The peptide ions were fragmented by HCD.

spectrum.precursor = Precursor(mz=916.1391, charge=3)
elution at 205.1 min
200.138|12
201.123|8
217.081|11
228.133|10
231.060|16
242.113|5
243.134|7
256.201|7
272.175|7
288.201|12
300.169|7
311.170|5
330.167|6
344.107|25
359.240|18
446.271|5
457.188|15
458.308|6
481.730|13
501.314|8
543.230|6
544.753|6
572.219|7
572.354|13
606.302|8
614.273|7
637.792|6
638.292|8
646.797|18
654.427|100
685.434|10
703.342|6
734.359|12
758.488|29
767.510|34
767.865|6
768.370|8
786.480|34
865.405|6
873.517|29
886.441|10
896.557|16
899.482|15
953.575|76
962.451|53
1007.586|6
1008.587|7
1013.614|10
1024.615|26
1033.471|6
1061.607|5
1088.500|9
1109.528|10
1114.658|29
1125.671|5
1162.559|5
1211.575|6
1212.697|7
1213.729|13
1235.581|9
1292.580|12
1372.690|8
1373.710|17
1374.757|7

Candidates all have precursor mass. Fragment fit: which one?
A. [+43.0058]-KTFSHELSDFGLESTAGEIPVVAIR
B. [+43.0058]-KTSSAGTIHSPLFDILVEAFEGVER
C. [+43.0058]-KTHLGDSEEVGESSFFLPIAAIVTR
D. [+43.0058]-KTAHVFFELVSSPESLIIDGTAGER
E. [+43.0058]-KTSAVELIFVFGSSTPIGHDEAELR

A fits best. b and y ions matched in the spectrum: 18 for A, 0 for B, 0 for C, 0 for D and 2 for E.

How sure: very strong
Fragment annotation: {"internal LS": 201.12, "internal ES": 217.08, "internal EL": 243.13, "y2": 288.20, "internal ELS": 330.17, "y3": 359.24, "y4": 458.31, "b9++": 544.75, "b11-H2O++": 637.79, "b11-NH3++": 638.29, "b11++": 646.80, "y6": 654.43, "b12++": 703.34, "y7": 767.51, "b13++": 767.87, "b13++ iso1": 768.37, "b7": 886.44, "y8": 896.56, "y9": 953.58, "y10-NH3": 1007.59, "y10-NH3 iso1": 1008.59, "y10": 1024.62, "b9": 1088.50, "y11": 1125.67, "y12": 1212.70, "b10": 1235.58, "b11": 1292.58, "p++": 1373.71}